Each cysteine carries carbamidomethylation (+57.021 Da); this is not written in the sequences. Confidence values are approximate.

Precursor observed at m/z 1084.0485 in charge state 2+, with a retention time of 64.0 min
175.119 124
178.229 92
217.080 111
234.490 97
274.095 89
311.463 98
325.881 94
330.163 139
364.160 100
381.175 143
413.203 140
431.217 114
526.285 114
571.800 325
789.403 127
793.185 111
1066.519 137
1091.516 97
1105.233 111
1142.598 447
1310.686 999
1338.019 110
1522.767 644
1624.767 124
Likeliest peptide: SELTLTPDPAPPMAHSPLHR
Assignment confidence: 90%
Modifications: none | Formula: C95H151N27O29S | Calculated monoisotopic mass: 2166.0892 Da | Intensity explained: 67%
Assignments: [(175.12, "y(1)"), (217.08, "b(2)"), (330.16, "b(3)"), (413.20, "b(4)-H2O"), (431.22, "b(4)"), (526.29, "b(5)-H2O"), (571.80, "y(10) 2+"), (1142.60, "y(10)"), (1310.69, "y(12)"), (1522.77, "y(14)")]

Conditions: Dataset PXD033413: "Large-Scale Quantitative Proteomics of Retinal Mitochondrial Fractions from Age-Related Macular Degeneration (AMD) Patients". The sample is from Homo sapiens. Sample conditions: material: retinal pigment epithelium, organelle-enriched fraction; clinical group: no AMD (Minnesota Grading System stage 1). The digesting enzyme was trypsin. Data were collected on Orbitrap Fusion Lumos.